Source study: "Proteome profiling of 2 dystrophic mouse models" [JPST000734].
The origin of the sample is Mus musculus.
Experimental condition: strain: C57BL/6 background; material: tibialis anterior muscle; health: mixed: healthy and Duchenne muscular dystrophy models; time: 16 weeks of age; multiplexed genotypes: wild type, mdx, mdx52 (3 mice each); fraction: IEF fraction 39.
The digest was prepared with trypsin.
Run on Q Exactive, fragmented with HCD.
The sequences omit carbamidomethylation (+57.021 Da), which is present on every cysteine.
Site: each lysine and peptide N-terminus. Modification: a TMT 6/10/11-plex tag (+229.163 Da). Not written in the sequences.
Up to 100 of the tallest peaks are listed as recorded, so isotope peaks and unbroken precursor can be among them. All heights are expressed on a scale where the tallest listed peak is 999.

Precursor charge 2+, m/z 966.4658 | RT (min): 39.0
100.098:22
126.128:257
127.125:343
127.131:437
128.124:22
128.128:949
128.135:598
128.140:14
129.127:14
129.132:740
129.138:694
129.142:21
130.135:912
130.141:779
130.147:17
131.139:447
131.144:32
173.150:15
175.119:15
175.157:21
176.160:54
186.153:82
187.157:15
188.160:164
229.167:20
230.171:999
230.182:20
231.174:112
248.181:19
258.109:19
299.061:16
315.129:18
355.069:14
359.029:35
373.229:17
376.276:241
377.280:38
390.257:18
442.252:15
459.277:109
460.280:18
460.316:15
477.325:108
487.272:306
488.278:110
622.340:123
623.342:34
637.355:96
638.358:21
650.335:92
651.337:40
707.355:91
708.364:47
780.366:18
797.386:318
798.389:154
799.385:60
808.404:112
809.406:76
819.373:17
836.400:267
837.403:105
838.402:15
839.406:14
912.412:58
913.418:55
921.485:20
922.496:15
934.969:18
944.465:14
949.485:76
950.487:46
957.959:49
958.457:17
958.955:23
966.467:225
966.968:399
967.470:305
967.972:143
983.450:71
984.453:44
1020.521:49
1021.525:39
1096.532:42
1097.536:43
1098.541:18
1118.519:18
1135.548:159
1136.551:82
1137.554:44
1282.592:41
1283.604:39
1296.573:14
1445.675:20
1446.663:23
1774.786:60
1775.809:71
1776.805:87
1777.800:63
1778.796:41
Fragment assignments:
mz,ion
376.276,y1
477.325,y2
637.355,y3
797.386,y4
912.412,y5
983.450,y6
1096.532,y7
1282.592,y9
373.229,b1
487.272,b2
650.335,b3
707.355,b4
836.400,b5
949.485,b6
1020.521,b7
1135.548,b8
819.373,b5-NH3
1118.519,b8-NH3
459.277,a2
622.340,a3
808.404,a5
921.485,a6
957.959,precursor-NH3(2+)
966.467,precursor(2+)
230.171,intact tag
126.128,reporter ion
127.125,reporter ion
127.131,reporter ion
128.124,reporter ion
128.128,reporter ion
128.135,reporter ion
128.140,reporter ion
129.127,reporter ion
129.132,reporter ion
129.138,reporter ion
129.142,reporter ion
130.135,reporter ion
130.141,reporter ion
130.147,reporter ion
131.139,reporter ion
131.144,reporter ion
231.174,intact tag 13C
377.280,y1 13C
460.280,a2 13C
488.278,b2 13C
623.342,a3 13C
638.358,y3 13C
651.337,b3 13C
708.364,b4 13C
798.389,y4 13C
799.385,y4 13C2
809.406,a5 13C
837.403,b5 13C
838.402,b5 13C2
839.406,b5 13C3
913.418,y5 13C
922.496,a6 13C
950.487,b6 13C
958.457,precursor-NH3(2+) 13C
958.955,precursor-NH3(2+) 13C2
966.968,precursor(2+) 13C
967.470,precursor(2+) 13C2
967.972,precursor(2+) 13C3
984.453,y6 13C
1021.525,b7 13C
1097.536,y7 13C
1098.541,y7 13C2
1136.551,b8 13C
1137.554,b8 13C2
1283.604,y9 13C
Leading candidate: E[Methyl]NYGELADCCTK [good]
Mods: methylation on E1
Monoisotopic mass: 1930.9170 Da
Precursor error: +0.0 ppm
Backbone bonds with an ion: 11 of 11
Organism: Mus musculus
Order taken from the database: none